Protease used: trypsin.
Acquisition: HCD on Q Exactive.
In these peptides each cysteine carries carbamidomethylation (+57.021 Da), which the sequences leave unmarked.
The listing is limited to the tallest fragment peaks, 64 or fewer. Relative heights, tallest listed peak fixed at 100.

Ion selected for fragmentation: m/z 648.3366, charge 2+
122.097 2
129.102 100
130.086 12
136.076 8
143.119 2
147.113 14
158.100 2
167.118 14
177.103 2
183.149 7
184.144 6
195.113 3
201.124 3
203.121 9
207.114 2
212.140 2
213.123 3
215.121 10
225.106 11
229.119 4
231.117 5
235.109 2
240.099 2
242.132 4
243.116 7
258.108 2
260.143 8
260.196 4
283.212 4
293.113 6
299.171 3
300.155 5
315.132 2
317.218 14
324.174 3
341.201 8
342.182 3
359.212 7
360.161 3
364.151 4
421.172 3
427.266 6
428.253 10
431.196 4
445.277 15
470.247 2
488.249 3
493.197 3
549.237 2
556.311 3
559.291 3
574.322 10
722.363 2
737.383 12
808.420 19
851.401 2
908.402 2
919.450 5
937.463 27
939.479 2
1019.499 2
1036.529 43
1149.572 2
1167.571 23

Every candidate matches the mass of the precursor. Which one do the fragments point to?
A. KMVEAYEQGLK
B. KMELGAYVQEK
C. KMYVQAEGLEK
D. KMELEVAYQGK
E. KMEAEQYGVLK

(A)
Count the b and y ions that match: 15 for A, 7 for B, 5 for C, 5 for D and 6 for E.

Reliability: very high, 99%
Marked peaks:
* 147.11 = y1
* 260.20 = y2
* 317.22 = y3
* 445.28 = y4
* 574.32 = y5
* 737.38 = y6
* 808.42 = y7
* 937.46 = y8
* 1036.53 = y9
* 1167.57 = y10
* 260.14 = b2
* 359.21 = b3
* 488.25 = b4
* 559.29 = b5
* 851.40 = b7
* 129.10 = y1-H2O
* 130.09 = y1-NH3
* 427.27 = y4-H2O
* 428.25 = y4-NH3
* 556.31 = y5-H2O
* 919.45 = y8-H2O
* 1019.50 = y9-NH3
* 242.13 = b2-H2O
* 243.12 = b2-NH3
* 341.20 = b3-H2O
* 342.18 = b3-NH3
* 470.25 = b4-H2O
* 201.12 = internal-VE-CO
* 203.12 = internal-MV-CO
* 207.11 = internal-AY-CO
* 229.12 = internal-VE
* 231.12 = internal-MV
* 235.11 = internal-AY
* 240.10 = internal-EQ-H2O
* 258.11 = internal-EQ
* 293.11 = internal-YE
* 299.17 = internal-QGL
* 300.16 = internal-VEA
* 315.13 = internal-EQG
* 360.16 = internal-MVE
* 364.15 = internal-EAY
* 421.17 = internal-YEQ
* 431.20 = internal-MVEA
* 493.20 = internal-EAYE
* 136.08 = imm Y